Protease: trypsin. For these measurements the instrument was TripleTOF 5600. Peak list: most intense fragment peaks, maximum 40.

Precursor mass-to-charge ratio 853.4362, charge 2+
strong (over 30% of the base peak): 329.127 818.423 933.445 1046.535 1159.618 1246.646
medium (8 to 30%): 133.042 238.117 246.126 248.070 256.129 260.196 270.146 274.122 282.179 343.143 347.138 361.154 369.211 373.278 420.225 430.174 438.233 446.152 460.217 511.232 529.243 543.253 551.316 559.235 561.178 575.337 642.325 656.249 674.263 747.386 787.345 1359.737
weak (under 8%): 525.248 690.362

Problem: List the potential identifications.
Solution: VSC[+57.0215]LSIIDAGDSDIIK [0.99]

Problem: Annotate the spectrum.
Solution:
imm C(cam) 133.042
int C[+57.0215]L-CO 246.126
int SC[+57.0215] 248.070
y2 260.196
int C[+57.0215]L 274.122
b3-H2O 329.127
int SC[+57.0215]L-H2O 343.143
b3 347.138
int SC[+57.0215]L 361.154
y3 373.278
b4 460.217
b5-H2O 529.243
y5 575.337
b6-H2O 642.325
y6 690.362
y7 747.386
y8 818.423
y9 933.445
y10 1046.535
y11 1159.618
y12 1246.646
y13 1359.737

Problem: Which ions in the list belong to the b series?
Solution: b3 and b4.

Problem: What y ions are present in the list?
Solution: y2, y3, y5, y6, y7, y8, y9, y10, y11, y12 and y13.

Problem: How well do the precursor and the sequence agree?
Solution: Expected m/z 853.4375; deviation -1.5 ppm.